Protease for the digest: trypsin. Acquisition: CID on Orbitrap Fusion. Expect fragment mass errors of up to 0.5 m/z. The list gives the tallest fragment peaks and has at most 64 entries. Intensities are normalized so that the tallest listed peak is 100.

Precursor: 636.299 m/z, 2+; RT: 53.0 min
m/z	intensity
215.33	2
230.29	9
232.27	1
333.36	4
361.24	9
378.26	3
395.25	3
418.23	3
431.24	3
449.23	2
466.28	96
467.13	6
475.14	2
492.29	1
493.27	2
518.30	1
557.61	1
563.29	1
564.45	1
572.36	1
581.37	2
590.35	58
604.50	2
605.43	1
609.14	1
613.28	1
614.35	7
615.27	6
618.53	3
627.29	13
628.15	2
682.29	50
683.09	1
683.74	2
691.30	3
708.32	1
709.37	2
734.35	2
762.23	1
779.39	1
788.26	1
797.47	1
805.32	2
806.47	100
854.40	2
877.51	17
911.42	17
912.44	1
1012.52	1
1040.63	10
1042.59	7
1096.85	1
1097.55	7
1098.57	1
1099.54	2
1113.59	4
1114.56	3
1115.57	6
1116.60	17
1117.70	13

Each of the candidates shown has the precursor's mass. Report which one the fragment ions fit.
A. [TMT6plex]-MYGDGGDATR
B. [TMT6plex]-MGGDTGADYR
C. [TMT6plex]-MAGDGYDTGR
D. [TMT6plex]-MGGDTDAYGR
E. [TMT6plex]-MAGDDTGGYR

D, sequence [TMT6plex]-MGGDTDAYGR. Matching the b and y ions to the spectrum gives 5 for A, 11 for B, 7 for C, 17 for D and 6 for E.

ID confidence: almost certain, 99%
Interpreted peaks:
a1: 333.36
b1: 361.24
y3-NH3: 378.26
y3: 395.25
b2: 418.23
y4-NH3: 449.23
y4: 466.28
y4 13C: 467.13
y5: 581.37
b4: 590.35
precursor-H2O²⁺: 627.29
y6: 682.29
b5: 691.30
b6: 806.47
y8: 854.40
b7: 877.51
y9: 911.42
y9 13C: 912.44
b8: 1040.63
b9: 1097.55
b9 13C: 1098.57